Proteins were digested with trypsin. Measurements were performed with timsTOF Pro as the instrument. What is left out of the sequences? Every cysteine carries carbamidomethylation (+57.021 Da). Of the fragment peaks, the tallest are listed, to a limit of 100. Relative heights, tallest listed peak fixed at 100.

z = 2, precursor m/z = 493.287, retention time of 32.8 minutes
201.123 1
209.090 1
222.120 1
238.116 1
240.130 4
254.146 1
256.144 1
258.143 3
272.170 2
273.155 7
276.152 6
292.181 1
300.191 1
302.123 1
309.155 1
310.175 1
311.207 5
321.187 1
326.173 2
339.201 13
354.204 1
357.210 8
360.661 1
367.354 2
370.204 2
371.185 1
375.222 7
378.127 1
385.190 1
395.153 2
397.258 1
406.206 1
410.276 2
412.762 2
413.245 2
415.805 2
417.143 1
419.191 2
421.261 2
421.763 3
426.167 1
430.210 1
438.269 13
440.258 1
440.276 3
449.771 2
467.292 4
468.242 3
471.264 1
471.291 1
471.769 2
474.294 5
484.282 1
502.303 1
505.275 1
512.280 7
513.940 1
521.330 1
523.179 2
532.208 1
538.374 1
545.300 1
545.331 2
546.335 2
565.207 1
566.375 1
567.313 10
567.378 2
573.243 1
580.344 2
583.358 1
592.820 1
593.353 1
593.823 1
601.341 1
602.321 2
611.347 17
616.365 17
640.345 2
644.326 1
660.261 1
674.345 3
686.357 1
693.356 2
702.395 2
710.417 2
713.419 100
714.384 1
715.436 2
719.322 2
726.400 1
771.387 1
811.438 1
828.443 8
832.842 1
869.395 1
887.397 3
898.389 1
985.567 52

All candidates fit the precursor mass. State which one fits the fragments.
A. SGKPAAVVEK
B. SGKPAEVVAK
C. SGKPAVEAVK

Candidate A. In terms of matched b and y ions, the counts are 14 for A, 8 for B and 8 for C.

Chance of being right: 0.99
Peak annotations: 276.152 [y2]; 375.222 [y3]; 474.294 [y4]; 545.331 [y5]; 616.365 [y6]; 713.419 [y7]; 357.210 [y7 2+]; 421.261 [y8 2+]; 449.771 [y9 2+]; 273.155 [b3]; 370.204 [b4]; 512.280 [b6]; 611.347 [b7]; 710.417 [b8]; 258.143 [y2-H2O]; 583.358 [a7]; 484.282 [prec-H2O 2+]; 985.567 [prec]; 339.201 [internal PAAV]; 438.269 [internal PAAVV]; 567.313 [internal PAAVVE]